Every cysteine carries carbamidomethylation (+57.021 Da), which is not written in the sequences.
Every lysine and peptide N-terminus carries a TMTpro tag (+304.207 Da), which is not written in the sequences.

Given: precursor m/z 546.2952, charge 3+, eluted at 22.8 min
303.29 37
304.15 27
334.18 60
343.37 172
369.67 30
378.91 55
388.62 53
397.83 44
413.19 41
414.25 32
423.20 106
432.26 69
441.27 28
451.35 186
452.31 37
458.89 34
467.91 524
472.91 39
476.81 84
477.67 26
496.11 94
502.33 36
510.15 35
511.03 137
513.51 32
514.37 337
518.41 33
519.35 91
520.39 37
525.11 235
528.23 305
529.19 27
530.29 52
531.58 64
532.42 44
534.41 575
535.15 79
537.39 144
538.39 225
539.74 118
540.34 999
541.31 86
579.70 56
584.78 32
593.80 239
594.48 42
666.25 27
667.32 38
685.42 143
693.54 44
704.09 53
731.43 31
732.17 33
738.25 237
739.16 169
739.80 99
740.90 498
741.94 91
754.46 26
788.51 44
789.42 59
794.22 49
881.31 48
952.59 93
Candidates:
1) ESTATSAM(ox)SK - 0.99
Modified residues: oxidation on M8
Molecular formula: C55[13C]14H119N13[15N]4O25S
Bonds covered: 4 of 9
Taxon: Homo sapiens
Neutral mass: 1635.864 Da
Explained peaks:
| m/z | ion |
|---|---|
| 343.37 | y(3)^2 |
| 451.35 | y(1) |
| 452.31 | y(1) M+1 |
| 467.91 | b(7)-H2O^2 |
| 472.91 | y(6)^2 |
| 476.81 | b(7)^2 |
| 538.39 | y(2) |
| 540.34 | precursor-H2O^3 |
| 685.42 | y(3) |
| 693.54 | b(4) |
| 952.59 | b(7) |

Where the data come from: Organism(s): Homo sapiens. The study maps ERK-dependent protein and phosphosite changes in KRAS mutant pancreatic cancer cell lines treated with the selective ERK1/2 inhibitor SCH772984 or DMSO for 1 and 24 h. Each cell line forms one TMTpro 16-plex set (quadruplicates per condition and time), fractionated by high-pH reversed phase and analysed for global proteome and Fe-NTA/TiO2-enriched phosphoproteome. The sample: material: cultured cells; health: pancreatic ductal adenocarcinoma (KRAS mutant); extract: total peptides (global proteome); multiplexed conditions: SCH772984 1 uM vs vehicle (DMSO), 1 h and 24 h; fraction: 15. The protein sample was treated with trypsin for digestion. Instrument and fragmentation method: Orbitrap Fusion Lumos, CID. Fragment m/z values are accurate only to about 0.5.